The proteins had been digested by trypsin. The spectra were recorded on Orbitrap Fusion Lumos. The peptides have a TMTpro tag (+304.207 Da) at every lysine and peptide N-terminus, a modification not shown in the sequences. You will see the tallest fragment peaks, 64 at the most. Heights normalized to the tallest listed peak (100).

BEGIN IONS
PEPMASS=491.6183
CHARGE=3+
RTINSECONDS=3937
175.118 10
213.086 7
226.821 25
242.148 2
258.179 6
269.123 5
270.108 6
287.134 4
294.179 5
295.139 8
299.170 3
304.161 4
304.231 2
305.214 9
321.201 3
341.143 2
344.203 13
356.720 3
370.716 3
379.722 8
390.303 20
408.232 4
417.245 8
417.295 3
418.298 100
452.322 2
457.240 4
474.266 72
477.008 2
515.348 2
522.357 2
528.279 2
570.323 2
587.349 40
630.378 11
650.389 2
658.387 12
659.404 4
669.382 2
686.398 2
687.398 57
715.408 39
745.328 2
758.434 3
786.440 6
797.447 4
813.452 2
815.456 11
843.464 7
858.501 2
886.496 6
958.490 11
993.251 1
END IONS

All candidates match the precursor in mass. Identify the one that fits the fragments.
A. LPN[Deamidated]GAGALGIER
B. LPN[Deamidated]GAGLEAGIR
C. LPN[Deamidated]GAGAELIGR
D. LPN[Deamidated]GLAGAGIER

A fits best.

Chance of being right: 0.99
Ion assignments:
175.118 y(1)+
213.086 PN[Deamidated] internal
242.148 GAL internal
270.108 PN[Deamidated]G internal
287.134 y(2)-NH3+
294.179 y(5)++
299.170 GALG internal
304.161 y(2)+
305.214 tag ion
341.143 PN[Deamidated]GA internal
390.303 a(1)+
417.245 y(3)+
418.298 b(1)+
457.240 y(4)-NH3+
474.266 y(4)+
515.348 b(2)+
528.279 y(11)++
570.323 y(5)-NH3+
587.349 y(5)+
630.378 b(3)+
658.387 y(6)+
659.404 a(4)+
669.382 b(4)-H2O+
687.398 b(4)+
715.408 y(7)+
758.434 b(5)+
786.440 y(8)+
797.447 b(6)-H2O+
815.456 b(6)+
843.464 y(9)+
858.501 a(7)+
886.496 b(7)+
958.490 y(10)+